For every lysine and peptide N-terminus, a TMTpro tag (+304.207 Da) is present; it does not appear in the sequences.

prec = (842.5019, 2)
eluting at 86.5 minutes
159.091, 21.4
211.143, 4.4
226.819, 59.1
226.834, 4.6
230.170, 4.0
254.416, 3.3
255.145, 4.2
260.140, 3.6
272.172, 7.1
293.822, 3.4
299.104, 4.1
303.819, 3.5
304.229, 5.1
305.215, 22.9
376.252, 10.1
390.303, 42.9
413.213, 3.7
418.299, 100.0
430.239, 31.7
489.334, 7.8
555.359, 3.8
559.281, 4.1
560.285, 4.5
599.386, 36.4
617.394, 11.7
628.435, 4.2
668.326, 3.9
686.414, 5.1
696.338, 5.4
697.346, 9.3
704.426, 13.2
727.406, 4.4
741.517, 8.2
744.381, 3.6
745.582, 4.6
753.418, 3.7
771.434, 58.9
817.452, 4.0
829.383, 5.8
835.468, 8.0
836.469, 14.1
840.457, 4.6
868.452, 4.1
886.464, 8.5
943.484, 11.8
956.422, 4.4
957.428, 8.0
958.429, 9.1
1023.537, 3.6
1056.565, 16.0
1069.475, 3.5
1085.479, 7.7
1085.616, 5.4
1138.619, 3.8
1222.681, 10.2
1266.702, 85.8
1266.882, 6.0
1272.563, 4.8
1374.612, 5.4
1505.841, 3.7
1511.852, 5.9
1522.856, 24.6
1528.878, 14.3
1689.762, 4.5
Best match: IPILGN[+0.9840]GDILTPR, probability 50%; or LPILGN[+0.9840]GDILTPR, probability 50%
Leucine and isoleucine cannot be told apart here.
Peak assignments under the best match:
y2: 272.172
y5: 599.386
y7: 771.434
y8: 886.464
y9: 943.484
y10: 1056.565
y12: 1266.702
b1: 418.299
b3: 628.435
b4: 741.517
b8: 1085.616
y2-NH3: 255.145
y7-H2O: 753.418
y8-H2O: 868.452
a1: 390.303
int. PI: 211.143
intact tag: 305.215

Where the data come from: Proteins were cut into peptides with trypsin. The experiment used Orbitrap Fusion Lumos as its mass spectrometer.